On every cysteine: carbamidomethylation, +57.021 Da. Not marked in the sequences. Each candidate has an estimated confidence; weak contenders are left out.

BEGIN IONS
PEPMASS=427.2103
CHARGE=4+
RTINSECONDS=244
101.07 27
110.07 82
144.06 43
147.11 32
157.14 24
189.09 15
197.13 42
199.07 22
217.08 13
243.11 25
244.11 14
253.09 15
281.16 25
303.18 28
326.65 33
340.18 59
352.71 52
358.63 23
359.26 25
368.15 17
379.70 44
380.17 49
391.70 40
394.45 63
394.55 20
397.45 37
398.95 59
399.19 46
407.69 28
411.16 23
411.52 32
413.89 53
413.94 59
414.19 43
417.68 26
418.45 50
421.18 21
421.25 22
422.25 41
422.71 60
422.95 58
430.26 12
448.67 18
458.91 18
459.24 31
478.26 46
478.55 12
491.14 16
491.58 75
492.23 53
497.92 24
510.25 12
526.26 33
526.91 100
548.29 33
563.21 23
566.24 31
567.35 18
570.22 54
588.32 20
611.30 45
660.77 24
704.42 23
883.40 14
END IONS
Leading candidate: DTDHGPQNHHAHLVK
ID confidence: 99%
PTMs: none | Precursor error: +2.4 ppm | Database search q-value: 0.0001 | From protein: Cytosolic 10-formyltetrahydrofolate dehydrogenase (ALDH1L1, O75891) | Protein's organism: Homo sapiens | Measured neutral mass: 1704.812 Da | Order not shown by the fragments: D1-T2, H4-Q7, A11-H12, L13-V14
Identified fragments:
- 101.07: imm. Q
- 110.07: imm. H
- 147.11: y1
- 189.09: a2
- 199.07: b2-H2O
- 217.08: b2
- 281.16: y7^3
- 352.71: y6^2
- 359.26: y3
- 411.16: TDHG internal
- 421.25: y7^2
- 422.71: parent-H2O^4
- 422.95: parent-NH3^4
- 458.91: y12^3
- 459.24: HAHL internal
- 478.26: y8^2
- 567.35: y5
- 570.22: b10^2
- 704.42: y6

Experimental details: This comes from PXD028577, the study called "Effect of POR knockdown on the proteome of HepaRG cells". The sample comes from Homo sapiens. Sample details: strain: HepaRG; material: differentiated HepaRG cells. The digestion used trypsin. The instrument used was 6550 iFunnel Q-TOF LC/MS.